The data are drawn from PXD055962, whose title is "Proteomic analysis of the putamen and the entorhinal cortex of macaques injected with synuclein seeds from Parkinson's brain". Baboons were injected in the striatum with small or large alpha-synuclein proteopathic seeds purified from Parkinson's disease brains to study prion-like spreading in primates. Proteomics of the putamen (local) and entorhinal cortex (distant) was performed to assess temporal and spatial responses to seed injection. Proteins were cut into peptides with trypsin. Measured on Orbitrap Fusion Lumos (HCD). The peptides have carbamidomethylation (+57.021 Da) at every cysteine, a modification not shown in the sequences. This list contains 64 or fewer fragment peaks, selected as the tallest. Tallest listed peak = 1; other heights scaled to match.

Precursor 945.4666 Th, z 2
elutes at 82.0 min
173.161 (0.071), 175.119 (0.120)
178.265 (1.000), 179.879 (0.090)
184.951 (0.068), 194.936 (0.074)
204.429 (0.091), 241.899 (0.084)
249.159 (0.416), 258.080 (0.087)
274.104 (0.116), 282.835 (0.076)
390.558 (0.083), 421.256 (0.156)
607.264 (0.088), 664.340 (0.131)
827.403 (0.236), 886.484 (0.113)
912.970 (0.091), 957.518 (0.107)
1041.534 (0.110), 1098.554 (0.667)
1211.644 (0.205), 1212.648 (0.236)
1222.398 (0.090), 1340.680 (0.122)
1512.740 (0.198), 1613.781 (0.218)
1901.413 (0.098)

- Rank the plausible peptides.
  YITGDQ[+0.9840]LGTLYQDFVR
Conf.: 99%
Other candidates: none

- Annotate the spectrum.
  175.119 (y1), 249.159 (a2), 274.104 (internal TGD), 421.256 (y3), 664.340 (y5), 827.403 (y6), 1041.534 (y8), 1098.554 (y9), 1211.644 (y10), 1212.648 (y10 13C), 1340.680 (y11), 1512.740 (y13), 1613.781 (y14)

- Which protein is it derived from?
  phosphopyruvate hydratase (ENO2, A0A096MTX5, Papio anubis), residues 270 to 285.